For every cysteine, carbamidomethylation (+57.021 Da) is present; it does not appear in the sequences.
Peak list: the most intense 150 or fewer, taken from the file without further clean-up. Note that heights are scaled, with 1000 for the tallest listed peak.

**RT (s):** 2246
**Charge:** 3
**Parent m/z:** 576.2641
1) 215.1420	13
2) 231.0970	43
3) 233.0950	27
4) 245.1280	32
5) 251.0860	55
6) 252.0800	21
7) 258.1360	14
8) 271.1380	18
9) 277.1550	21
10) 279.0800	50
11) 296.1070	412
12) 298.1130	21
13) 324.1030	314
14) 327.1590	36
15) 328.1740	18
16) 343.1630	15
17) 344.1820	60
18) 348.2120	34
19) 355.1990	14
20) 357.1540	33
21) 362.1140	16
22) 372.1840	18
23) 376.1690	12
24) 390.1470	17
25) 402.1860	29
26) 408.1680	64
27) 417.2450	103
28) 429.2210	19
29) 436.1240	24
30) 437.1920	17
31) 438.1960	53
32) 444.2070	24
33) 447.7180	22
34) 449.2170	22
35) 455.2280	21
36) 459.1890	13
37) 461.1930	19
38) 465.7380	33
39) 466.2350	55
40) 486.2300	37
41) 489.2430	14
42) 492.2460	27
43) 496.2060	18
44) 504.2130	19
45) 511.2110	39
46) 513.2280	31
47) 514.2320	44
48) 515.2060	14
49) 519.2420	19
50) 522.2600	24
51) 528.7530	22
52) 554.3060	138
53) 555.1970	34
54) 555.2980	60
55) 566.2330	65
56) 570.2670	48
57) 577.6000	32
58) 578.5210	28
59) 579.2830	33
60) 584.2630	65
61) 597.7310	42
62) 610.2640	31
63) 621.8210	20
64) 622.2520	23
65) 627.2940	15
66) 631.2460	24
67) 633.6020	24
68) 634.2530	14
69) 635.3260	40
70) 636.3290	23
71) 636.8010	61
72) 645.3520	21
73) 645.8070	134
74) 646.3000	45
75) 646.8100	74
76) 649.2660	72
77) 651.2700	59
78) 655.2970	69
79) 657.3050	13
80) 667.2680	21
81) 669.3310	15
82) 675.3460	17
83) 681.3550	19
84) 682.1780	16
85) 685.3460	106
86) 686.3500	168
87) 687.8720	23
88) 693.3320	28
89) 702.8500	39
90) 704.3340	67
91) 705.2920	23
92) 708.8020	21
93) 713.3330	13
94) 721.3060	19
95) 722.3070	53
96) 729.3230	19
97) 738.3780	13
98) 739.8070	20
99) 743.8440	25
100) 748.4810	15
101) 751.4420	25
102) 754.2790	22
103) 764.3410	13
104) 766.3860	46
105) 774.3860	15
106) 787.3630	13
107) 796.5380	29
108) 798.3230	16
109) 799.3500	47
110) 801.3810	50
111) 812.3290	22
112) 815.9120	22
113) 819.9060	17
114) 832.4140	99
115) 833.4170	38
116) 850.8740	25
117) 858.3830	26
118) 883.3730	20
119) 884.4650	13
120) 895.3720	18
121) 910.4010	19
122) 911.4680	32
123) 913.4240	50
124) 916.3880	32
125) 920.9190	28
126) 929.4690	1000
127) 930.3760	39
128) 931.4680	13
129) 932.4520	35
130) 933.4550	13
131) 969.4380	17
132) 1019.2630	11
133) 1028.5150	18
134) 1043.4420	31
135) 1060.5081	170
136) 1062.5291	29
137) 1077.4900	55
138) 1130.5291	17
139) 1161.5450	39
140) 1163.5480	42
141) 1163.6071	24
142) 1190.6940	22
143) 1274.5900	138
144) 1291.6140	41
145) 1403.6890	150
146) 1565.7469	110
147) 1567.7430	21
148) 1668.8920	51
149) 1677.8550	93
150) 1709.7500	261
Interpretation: CYIETMPFMHAAQK
Confidence: 0.99
Elemental formula: C76H115N19O21S3 | Mass error: +1.6 ppm | Intensity explained: 46% | Backbone bonds with an ion: 9 of 13 | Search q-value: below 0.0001 | Order taken from the database: C1-Y2, A11-K14
Assigned peaks: y4 417.2450, y5 +H 554.3060, y6 +M 685.3460, y7 +F 832.4140, y8 +P 929.4690, y9 +M 1060.5081, y10 +T 1161.5450, y11²⁺ +E 645.8070, y12 +I 1403.6890, b2 +CY 324.1030, b3 +I 437.1920, b4 +E 566.2330, b5 +T 667.2680, b6 +M 798.3230, b7 +P 895.3720, y11-H2O²⁺ 636.8010, y12-H2O²⁺ 693.3320, b5-H2O 649.2660, a2 296.1070, precursor-H2O³⁺ 570.2670, int. ET 231.0970, int. TM 233.0950, int. PF 245.1280, int. YI 277.1550, int. IET 344.1820, int. MPF 376.1690, int. ETMP 459.1890, int. PFMH 513.2280, int. PFMHA 584.2630, y7 isotope 833.4170

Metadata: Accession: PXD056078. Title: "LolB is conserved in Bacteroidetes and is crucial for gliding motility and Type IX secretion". Sample source (organism): Flavobacterium johnsoniae. The enzyme used for digestion was trypsin. The data come from timsTOF Pro.